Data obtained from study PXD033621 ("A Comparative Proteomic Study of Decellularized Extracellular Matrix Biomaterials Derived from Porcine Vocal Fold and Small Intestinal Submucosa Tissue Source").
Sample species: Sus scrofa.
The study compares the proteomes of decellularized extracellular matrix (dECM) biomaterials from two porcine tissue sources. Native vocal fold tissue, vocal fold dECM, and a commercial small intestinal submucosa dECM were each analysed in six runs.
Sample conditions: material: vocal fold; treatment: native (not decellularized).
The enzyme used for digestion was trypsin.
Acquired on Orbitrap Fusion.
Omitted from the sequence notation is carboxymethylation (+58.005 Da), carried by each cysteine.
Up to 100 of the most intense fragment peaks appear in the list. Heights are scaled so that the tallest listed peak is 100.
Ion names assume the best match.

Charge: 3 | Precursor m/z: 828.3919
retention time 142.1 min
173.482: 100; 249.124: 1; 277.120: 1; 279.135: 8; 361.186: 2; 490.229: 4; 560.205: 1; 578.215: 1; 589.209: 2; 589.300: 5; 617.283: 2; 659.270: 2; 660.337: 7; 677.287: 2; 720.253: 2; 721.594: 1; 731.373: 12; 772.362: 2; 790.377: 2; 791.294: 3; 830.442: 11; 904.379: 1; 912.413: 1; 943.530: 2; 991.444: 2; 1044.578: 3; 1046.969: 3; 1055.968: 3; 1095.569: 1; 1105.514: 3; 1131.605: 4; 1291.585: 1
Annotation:
- 361.186: y3
- 490.229: y4
- 589.300: y5
- 660.337: y6
- 731.373: y7
- 830.442: y8
- 943.530: y9
- 1044.578: y10
- 1131.605: y11
- 578.215: b5
- 677.287: b6
- 790.377: b7
- 560.205: b5-H2O
- 659.270: b6-H2O
- 772.362: b7-H2O
Likeliest peptide: (+42.01)-TASEM(+15.99)VLADDNFSTIVAAVEEGR (0.80)
Observed mass: 2482.154 Da